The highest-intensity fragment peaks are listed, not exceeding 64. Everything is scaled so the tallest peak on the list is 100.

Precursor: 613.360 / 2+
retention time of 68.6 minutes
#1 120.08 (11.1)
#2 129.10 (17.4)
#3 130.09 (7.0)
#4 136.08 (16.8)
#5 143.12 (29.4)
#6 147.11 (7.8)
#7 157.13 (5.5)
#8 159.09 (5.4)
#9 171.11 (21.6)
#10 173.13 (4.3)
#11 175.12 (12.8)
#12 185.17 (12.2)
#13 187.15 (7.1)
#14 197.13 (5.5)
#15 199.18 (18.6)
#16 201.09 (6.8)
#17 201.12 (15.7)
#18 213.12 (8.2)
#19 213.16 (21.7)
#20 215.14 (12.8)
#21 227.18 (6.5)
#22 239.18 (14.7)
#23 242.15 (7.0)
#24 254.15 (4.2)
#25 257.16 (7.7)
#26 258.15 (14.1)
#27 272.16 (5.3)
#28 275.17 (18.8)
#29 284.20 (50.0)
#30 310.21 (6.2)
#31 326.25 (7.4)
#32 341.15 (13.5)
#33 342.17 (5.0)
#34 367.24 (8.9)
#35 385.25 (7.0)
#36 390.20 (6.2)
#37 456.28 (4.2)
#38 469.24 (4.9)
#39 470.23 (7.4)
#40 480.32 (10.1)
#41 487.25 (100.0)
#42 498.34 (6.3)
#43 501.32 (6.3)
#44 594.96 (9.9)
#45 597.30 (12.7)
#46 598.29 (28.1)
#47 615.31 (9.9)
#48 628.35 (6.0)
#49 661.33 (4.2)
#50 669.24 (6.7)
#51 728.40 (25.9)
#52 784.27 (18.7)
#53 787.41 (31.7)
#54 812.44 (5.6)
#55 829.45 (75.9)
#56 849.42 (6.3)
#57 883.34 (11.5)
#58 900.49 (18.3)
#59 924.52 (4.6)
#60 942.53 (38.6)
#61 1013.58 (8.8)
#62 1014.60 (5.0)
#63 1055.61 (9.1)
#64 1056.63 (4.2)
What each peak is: y1 = 147.11, y2 = 275.17, y3 = 390.20, y4 = 487.25, y5 = 615.31, y6 = 728.40, y7 = 829.45, y8 = 942.53, y9 = 1055.61, b2 = 171.11, b3 = 284.20, b5 = 498.34, y1-H2O = 129.10, y1-NH3 = 130.09, y2-H2O = 257.16, y2-NH3 = 258.15, y4-H2O = 469.24, y4-NH3 = 470.23, y5-H2O = 597.30, y5-NH3 = 598.29, y8-H2O = 924.52, b5-H2O = 480.32, a2 = 143.12, int(LT-CO) = 187.15, int(LT-H2O) = 197.13, int(LL-CO) = 199.18, int(LT) = 215.14, int(LL) = 227.18, int(LQ) = 242.15, int(QPD) = 341.15, int(LTLQ) = 456.28
Shortlist: {"GLLLTLQPDQK": "99%"}
Modified residues: none; Elemental formula: C55H96N14O17; Monoisotopic mass: 1224.7078 Da; Backbone bonds with an ion: 9 of 10; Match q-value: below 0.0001

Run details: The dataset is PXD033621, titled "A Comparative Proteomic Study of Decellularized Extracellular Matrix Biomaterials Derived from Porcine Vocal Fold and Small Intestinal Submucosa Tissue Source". The analysed material came from Sus scrofa. Experimental condition: material: vocal fold; treatment: decellularized. Digest: trypsin. Instrument for these spectra: Orbitrap Fusion.